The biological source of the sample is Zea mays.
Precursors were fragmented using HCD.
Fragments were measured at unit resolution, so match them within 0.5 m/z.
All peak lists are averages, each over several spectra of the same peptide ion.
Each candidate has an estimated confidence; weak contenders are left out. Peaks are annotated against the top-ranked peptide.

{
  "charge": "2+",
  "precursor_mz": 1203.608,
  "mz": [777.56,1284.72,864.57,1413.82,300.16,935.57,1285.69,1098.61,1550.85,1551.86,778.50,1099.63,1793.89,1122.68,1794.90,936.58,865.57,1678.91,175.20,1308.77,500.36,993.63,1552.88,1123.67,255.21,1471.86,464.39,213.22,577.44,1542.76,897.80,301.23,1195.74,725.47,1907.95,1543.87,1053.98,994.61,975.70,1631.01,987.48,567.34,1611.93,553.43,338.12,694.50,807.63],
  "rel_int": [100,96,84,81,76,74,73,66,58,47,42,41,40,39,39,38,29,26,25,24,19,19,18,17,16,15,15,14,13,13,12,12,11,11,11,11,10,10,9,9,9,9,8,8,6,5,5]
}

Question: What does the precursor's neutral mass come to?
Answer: The value is 2405.201 Da, the product of (m/z − 1.00728) and 2.

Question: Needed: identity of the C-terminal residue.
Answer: Arginine, R.

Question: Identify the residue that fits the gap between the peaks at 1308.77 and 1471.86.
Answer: The two peaks differ by 163.09; this matches tyrosine (Y), residue mass 163.06.

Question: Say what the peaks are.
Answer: y1 +R at 175.20, y6 at 777.56, y7 +S at 864.57, y8 +A at 935.57, y9 +Y at 1098.61, y10 +W at 1284.72, y11 +E at 1413.82, y12 +H at 1550.85, y13 +Q at 1678.91, y14 +D at 1793.89, y14(2+) at 897.80, y17(2+) +VTI at 1053.98, b3 +SVL at 300.16, b5 +VT at 500.36, b9 at 993.63, b10 +E at 1122.68, b11 +W at 1308.77, b12 +Y at 1471.86, b13 +A at 1542.76, b9-H2O at 975.70, b14-H2O at 1611.93, y6 isotope at 778.50, y7 isotope at 865.57, y8 isotope at 936.58, b9 isotope at 994.61, y9 isotope at 1099.63, b10 isotope at 1123.67, y10 isotope at 1285.69, b13 isotope at 1543.87, y12 isotope at 1551.86, y14 isotope at 1794.90

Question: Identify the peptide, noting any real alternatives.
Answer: SVLVTIDQHEWYASPQLYTR
Conf.: 99%

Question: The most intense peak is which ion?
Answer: The identity of the m/z 777.56 peak is y6: the last 6 residues (PQLYTR), charge 1+.